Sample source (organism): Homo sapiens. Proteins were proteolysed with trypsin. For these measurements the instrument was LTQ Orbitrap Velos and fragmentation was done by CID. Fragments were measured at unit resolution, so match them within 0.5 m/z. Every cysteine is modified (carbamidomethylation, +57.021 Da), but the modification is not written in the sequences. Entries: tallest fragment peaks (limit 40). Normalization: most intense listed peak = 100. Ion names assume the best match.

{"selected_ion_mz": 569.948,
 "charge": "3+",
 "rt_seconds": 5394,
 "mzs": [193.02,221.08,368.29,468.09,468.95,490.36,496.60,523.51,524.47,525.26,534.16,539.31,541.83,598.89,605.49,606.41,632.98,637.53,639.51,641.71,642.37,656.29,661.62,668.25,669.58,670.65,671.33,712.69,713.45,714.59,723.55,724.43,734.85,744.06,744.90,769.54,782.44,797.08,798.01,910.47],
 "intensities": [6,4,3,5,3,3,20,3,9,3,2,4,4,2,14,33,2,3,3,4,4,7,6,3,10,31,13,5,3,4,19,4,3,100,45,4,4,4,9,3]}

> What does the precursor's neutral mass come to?
(m/z − 1.00728) × 3 = 1706.822 Da.

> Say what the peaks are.
y8^2: 524.47
y9^2 +Y: 606.41
y10^2 +E: 670.65
y11^2 +F: 744.06
y11^3: 496.60
b2 +GY: 221.08
b3 +F: 368.29
b10^2: 639.51
a2: 193.02

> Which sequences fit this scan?
1. GYFEYIEENK(+4)YSR(+6), probability 0.99